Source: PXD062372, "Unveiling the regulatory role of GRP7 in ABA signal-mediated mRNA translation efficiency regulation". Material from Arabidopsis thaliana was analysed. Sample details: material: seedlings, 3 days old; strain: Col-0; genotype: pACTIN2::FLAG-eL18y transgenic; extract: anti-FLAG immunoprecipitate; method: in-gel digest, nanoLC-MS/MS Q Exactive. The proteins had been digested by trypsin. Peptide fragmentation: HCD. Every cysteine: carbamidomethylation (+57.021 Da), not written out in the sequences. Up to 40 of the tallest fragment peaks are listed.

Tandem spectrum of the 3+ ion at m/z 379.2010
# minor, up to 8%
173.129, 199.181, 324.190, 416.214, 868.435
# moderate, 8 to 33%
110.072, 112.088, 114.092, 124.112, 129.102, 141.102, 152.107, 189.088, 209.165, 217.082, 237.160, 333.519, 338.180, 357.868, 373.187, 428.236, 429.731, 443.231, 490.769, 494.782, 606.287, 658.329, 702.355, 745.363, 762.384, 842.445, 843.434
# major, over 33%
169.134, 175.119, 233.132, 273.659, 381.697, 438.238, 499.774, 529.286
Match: M[Oxidation]IISETNRR 99%
Modified residues: oxidation on M1
Formula: C45H82N16O16S
Precursor error: -0.3 ppm
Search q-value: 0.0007
Source protein: Small ribosomal subunit protein eS10y (RPS10B, Q9FFS8)
Residues: 1-9
Taxon: Arabidopsis thaliana
Peaks accounted for: 112.088 = imm(R-NH3); 175.119 = y1; 189.088 = SE-CO internal; 217.082 = SE internal; 233.132 = a2; 273.659 = y4²⁺; 338.180 = y5²⁺; 357.868 = parent-CH4SO³⁺; 373.187 = y6-NH3²⁺; 381.697 = y6²⁺; 428.236 = y3-NH3; 438.238 = y7²⁺; 443.231 = b4-H2O; 494.782 = y8²⁺; 529.286 = y4-NH3; 658.329 = y5-NH3; 745.363 = y6-NH3; 762.384 = y6